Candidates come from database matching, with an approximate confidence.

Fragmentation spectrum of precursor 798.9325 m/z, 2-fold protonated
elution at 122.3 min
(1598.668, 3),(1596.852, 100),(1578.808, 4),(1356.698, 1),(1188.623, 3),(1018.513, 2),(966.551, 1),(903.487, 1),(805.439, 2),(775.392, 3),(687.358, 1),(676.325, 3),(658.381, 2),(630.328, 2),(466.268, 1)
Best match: [-17.0265]-QLLAGLDKVASDLDR
How sure: fairly high, 90%
Chemical formula: C69H117N19O24
Theoretical neutral mass: 1595.8519 Da
Precursor error: -0.9 ppm
Species: Homo sapiens
Identified fragments:
b(5) 466.268
y(12)++ 630.328
y(6) 676.325
y(7) 775.392
b(8)-NH3 805.439
y(8) 903.487
y(9) 1018.513
y(11) 1188.623
parent 1596.852

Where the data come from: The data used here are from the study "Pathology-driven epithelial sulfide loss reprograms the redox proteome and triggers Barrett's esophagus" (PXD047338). The sample material stems from Homo sapiens. Recorded for this sample: material: esophageal biopsy. Peptides were produced with trypsin as the protease. What were the spectra measured on? timsTOF Pro 2.